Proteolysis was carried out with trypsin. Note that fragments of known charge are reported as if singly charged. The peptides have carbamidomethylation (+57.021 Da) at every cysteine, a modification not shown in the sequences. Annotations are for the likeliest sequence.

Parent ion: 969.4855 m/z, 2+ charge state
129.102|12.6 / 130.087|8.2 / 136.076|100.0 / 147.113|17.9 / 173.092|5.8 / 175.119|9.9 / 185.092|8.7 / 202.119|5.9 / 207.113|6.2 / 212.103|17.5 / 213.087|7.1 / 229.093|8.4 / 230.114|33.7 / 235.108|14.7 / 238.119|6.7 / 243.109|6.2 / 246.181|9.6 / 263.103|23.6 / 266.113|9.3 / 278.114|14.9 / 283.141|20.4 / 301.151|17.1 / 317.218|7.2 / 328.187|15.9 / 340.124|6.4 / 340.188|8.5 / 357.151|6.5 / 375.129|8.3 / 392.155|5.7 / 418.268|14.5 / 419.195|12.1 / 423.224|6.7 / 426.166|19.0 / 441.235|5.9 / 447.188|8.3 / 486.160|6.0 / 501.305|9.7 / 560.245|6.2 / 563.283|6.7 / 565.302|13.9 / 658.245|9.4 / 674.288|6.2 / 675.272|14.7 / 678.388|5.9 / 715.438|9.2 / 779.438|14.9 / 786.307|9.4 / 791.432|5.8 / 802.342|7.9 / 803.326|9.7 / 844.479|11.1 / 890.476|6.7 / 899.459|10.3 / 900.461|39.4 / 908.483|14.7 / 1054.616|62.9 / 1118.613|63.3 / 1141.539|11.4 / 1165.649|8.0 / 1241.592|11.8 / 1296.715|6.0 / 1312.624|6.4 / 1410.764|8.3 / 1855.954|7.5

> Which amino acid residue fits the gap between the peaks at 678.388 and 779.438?
Observed 101.050, residue mass 101.048, matched to threonine (T).

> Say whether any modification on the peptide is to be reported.
Yes, specifically oxidation on M13.

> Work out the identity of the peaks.
147.113: y_1 +K, 246.181: y_2 +V, 317.218: y_3 +A, 418.268: y_4 +T, 565.302: y_5 +M[Oxidation], 678.388: y_6 +L, 779.438: y_7 +T, 908.483: y_8 +E, 1118.613: y_10 +PI, 230.114: b_2 +QT, 301.151: b_3 +A, 129.102: y_1-H2O, 130.087: y_1-NH3, 501.305: y_5-CH4SO, 715.438: y_7-CH4SO, 844.479: y_8-CH4SO, 1054.616: y_10-CH4SO, 1296.715: y_12-CH4SO, 1410.764: y_13-CH4SO, 212.103: b_2-H2O, 213.087: b_2-NH3, 283.141: b_3-H2O, 447.188: b_4-NH3, 560.245: b_5-H2O, 674.288: b_6-H2O, 675.272: b_6-NH3, 802.342: b_7-H2O, 803.326: b_7-NH3, 1141.539: b_10-H2O, 202.119: a_2, 173.092: int. TA, 207.113: int. AY-CO, 229.093: int. NN, 235.108: int. AY, 243.109: int. NQ, 278.114: int. YN, 340.188: int. PIE, 357.151: int. NNQ, 392.155: int. YNN, 419.195: int. M[Oxidation]TAV, 441.235: int. PIET, 136.076: immonium Y

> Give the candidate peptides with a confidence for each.
QTAYNNQPIETLM[Oxidation]TAVK
Est. probability: 99%
Runners-up: nothing close